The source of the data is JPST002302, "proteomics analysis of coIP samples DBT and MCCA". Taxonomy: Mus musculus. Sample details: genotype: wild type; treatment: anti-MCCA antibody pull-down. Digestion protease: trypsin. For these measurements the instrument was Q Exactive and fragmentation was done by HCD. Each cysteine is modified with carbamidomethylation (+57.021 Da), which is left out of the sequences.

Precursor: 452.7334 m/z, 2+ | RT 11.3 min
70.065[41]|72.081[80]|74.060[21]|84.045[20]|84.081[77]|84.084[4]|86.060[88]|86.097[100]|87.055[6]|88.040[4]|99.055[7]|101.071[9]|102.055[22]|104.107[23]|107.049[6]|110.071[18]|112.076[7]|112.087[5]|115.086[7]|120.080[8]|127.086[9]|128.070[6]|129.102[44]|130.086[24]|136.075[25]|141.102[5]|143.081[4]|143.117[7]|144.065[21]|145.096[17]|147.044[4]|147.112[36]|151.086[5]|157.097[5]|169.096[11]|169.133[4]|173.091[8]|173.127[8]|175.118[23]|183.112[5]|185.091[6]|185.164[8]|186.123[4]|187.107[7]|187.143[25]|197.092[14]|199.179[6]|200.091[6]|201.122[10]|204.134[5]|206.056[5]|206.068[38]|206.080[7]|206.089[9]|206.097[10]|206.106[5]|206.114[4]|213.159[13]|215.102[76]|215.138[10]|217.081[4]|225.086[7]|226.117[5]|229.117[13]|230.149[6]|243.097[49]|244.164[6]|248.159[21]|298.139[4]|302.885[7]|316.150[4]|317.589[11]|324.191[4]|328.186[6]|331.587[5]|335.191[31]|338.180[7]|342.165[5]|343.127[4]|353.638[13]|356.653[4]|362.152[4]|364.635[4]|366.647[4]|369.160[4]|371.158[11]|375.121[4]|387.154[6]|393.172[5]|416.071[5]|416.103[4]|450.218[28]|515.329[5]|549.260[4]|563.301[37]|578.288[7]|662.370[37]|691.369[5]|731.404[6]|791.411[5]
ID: [Acetyl]-AEVLDSTK 0.85
Elemental formula: C38H65N9O16
Mass error: -3.0 ppm
Bond coverage: 7 of 7
Order not shown by the fragments: none
Assignments: imm. L/I = 86.097 | a1 = 86.060 | imm. V = 72.081 | imm. K-NH3 = 84.081 | a2 = 215.102 | b2 = 243.097 | y1-H2O = 129.102 | y6 = 662.370 | y5 = 563.301 | y1 = 147.112 | y3 = 335.191 | y4 = 450.218 | y1-NH3 = 130.086 | imm. E = 102.055 | y2 = 248.159 | imm. T = 74.060 | imm. E-H2O = 84.045 | int(VL) = 213.159 | int(EV) = 229.117 | int(EV-CO) = 201.122 | int(VL-CO) = 185.164 | b2-H2O = 225.086 | int(VLD) = 328.186 | y2-H2O = 230.149 | b3 = 342.165 | y7 = 791.411 | int(LDS) = 316.150 | int(LDS-H2O) = 298.139 | imm. D = 88.040